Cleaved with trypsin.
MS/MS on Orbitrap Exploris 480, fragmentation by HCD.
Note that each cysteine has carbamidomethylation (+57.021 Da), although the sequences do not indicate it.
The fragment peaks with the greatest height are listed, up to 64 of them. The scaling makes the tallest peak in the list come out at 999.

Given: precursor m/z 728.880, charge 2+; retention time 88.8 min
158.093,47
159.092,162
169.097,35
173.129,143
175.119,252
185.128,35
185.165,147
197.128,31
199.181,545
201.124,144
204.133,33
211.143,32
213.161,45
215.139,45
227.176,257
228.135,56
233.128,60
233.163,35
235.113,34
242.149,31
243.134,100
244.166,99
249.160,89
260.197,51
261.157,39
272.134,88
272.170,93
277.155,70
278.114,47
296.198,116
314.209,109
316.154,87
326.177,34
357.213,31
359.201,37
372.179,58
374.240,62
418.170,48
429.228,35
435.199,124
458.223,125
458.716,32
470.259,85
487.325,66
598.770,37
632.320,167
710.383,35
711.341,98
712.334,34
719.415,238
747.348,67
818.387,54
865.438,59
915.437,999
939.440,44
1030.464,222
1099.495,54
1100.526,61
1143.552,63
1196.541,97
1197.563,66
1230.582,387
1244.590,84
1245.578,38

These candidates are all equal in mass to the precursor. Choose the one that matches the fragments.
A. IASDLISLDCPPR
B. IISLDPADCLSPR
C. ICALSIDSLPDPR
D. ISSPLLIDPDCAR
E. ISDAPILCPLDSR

Chosen: B (IISLDPADCLSPR).

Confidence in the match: 0.99
Assigned peaks: 175.12 [y1], 272.17 [y2], 359.20 [y3], 632.32 [y5], 747.35 [y6], 818.39 [y7], 915.44 [y8], 458.22 [y8^2], 1030.46 [y9], 1143.55 [y10], 1230.58 [y11], 227.18 [b2], 314.21 [b3], 158.09 [y1-NH3], 296.20 [b3-H2O], 199.18 [a2], 169.10 [int. PA], 173.13 [int. IS-CO], 201.12 [int. IS], 316.15 [int. SLD]